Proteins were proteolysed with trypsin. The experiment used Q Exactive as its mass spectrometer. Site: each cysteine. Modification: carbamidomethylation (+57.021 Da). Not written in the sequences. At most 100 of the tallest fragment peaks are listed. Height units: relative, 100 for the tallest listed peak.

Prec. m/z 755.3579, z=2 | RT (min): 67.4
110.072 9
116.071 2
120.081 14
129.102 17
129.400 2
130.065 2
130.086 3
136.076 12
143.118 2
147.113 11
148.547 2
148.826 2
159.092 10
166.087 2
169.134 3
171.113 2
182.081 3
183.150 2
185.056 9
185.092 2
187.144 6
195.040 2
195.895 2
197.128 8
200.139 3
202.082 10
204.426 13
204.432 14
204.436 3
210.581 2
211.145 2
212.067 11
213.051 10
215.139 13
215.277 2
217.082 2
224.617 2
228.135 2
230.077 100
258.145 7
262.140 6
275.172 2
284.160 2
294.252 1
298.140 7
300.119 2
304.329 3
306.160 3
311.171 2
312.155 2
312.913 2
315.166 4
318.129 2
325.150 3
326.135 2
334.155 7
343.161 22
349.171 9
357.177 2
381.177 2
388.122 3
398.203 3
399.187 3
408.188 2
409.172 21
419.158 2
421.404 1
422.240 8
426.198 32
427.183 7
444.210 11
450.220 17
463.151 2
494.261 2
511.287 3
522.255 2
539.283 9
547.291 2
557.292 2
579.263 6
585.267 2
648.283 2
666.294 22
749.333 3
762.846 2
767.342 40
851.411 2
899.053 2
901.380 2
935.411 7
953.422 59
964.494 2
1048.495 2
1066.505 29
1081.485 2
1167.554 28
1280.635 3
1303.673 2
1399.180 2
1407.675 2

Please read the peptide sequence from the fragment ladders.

Neutral mass 1508.701 Da (precursor m/z 755.3579, 2+).

The y series goes from the C-terminus, and its starting value is water plus a proton (19.018):
y1 147.113: +128.095 = K
y2 262.140: +115.027 = D
y3 349.171: +87.031 = S
y4 450.220: +101.049 = T
y5 579.263: +129.043 = E
y6 666.294: +87.031 = S
y7 767.342: +101.048 = T
y8 953.422: +186.080 = W
y9 1066.505: +113.083 = L/I
y10 1167.554: +101.049 = T
y11 1280.635: +113.081 = L/I
Delta (MH+ - last y): 229.07 = perhaps D + N (order unknown)

Here is the b series, read from the N-terminus and starting from a proton (1.007):
b2 230.077: +229.070 = perhaps D + N (order unknown)
b3 343.161: +113.084 = L/I
b4 444.210: +101.049 = T
b5 557.292: +113.082 = L/I

Result: [229.070]LTLWTSETSDK, incomplete where a mass is shown. Each L may be isoleucine.

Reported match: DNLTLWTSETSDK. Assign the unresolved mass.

DN accounts for the 229.070 gap (calc. 229.070).
The peptide's calculated mass is 1508.699 Da.

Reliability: 99%
Fragment ions:
ion	m/z
b2	230.077
y8	953.422
y7	767.342
b4-18	426.198
y9	1066.505
y10	1167.554
y6	666.294
b3	343.161
y4	450.220
y1-18	129.102
LT internal	215.139
b2-18	212.067
y1	147.113
b4	444.210
a2	202.082
b2-17	213.051
imm(W)	159.092
b5-18	539.283
y3	349.171
LT-18 internal	197.128
y8-18	935.411
b4-17	427.183
y5	579.263
y2	262.140
LT-28 internal	187.144
a3	315.166
y1-17	130.086
y11	1280.635
b3-18	325.150
y7-18	749.333
NL-28 internal	200.139
y9-18	1048.495
SE internal	217.082
y6-18	648.283
b3-17	326.135
TSE-18 internal	300.119
TSE internal	318.129
NL internal	228.135
b5	557.292